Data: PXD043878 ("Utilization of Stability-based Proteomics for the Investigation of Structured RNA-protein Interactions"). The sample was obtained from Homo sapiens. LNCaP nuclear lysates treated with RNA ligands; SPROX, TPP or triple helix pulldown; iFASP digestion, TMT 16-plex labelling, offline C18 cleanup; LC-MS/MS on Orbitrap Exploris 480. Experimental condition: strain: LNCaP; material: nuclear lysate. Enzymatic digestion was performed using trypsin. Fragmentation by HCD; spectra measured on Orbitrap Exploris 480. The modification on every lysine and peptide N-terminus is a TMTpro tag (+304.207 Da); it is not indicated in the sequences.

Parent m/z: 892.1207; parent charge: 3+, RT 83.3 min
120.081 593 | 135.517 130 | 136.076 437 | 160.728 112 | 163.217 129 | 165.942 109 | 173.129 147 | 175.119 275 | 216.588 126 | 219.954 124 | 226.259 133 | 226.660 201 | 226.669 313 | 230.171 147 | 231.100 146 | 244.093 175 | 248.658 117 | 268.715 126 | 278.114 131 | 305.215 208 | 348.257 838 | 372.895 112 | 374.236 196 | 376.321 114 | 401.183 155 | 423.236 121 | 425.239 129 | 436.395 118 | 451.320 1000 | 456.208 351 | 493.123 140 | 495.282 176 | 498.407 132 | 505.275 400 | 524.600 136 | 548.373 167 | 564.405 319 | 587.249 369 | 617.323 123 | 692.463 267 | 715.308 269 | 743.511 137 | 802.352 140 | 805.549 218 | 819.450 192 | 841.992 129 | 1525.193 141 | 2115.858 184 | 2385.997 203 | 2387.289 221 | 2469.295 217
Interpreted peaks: 451.32 (y1), 564.41 (y2), 692.46 (y3), 805.55 (y4), 456.21 (b1), 587.25 (b2), 715.31 (b3), 120.08 (F immonium), 136.08 (Y immonium), 305.22 (intact tag)
Assignment: C[Trioxidation]MQSQFSVLYNESLQLK (strong)
Formula: C104[13C]14H190N24[15N]4O37S2
Calculated monoisotopic mass: 2673.3639 Da
Precursor mass error: -8.8 ppm
Bond coverage: 7 of 16
Organism: Homo sapiens